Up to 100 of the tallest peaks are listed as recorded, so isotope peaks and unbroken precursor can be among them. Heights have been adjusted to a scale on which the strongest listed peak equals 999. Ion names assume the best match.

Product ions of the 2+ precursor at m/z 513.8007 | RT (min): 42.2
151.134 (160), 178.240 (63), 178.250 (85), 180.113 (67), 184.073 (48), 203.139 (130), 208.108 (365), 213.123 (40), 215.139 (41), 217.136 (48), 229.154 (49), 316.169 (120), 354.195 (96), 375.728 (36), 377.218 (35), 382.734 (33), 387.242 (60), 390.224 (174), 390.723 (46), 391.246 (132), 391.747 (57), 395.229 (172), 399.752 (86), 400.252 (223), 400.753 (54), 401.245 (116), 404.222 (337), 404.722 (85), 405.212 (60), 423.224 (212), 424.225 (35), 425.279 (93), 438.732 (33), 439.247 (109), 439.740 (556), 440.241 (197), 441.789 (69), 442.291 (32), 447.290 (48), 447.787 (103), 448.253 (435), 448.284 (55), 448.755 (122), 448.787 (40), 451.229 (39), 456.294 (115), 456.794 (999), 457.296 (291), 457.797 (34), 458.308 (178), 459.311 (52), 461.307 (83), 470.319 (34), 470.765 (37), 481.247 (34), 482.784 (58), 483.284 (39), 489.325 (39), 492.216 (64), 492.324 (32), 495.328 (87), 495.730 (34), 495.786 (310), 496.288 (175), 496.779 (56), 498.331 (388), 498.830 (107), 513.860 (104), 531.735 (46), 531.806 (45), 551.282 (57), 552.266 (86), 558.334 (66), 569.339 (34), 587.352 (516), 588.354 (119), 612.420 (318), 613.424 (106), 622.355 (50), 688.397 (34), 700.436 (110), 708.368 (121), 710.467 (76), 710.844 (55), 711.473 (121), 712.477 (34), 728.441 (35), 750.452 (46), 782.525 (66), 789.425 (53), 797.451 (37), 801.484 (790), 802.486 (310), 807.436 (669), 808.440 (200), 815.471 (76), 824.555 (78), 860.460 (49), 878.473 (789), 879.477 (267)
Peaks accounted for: 203.139 y2 | 458.308 y4 | 587.352 y5 | 700.436 y6 | 801.484 y7 | 401.245 y7++ | 448.253 b8++ | 569.339 y5-H2O | 208.108 b2-H2O | 423.224 b4-NH3 | 551.282 b5-H2O | 552.266 b5-NH3 | 708.368 b6-NH3 | 354.195 b6-H2O++ | 807.436 b7-NH3 | 404.222 b7-NH3++ | 878.473 b8-NH3 | 439.247 b8-H2O++ | 439.740 b8-NH3++ | 215.139 internal-TI | 404.722 b7-NH3++ iso1 | 424.225 b4-NH3 iso1 | 440.241 b8-NH3++ iso1 | 448.755 b8++ iso1 | 459.311 y4 iso1 | 588.354 y5 iso1 | 802.486 y7 iso1 | 808.440 b7-NH3 iso1 | 879.477 b8-NH3 iso1
Top hit: QPTIERVAL
Confidence: 99%
Theoretical neutral mass: 1025.5869 Da | Matched intensity: 51% | Cleavages seen: 6 of 8 | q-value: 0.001 | Protein match: WD repeat-containing protein 43 (WDR43, Q15061) | Organism: Homo sapiens | Precursor neutral mass: 1025.587 Da | Order not fixed by the main ion series: Q1-P2, R6-V7

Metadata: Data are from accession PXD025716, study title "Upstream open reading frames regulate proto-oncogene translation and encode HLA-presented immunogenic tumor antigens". The specimen is from Homo sapiens. Conditions of this sample: material: CD34-enriched hematopoietic progenitor cells from mobilized blood; clinical group: benign (no hematological malignancy); extract: HLA class I peptides (W6/32 immunoaffinity); method: nano-LC-MS/MS, Orbitrap Fusion Lumos, CID, positive. These are peptides measured without any protease digest. Fragmentation by CID.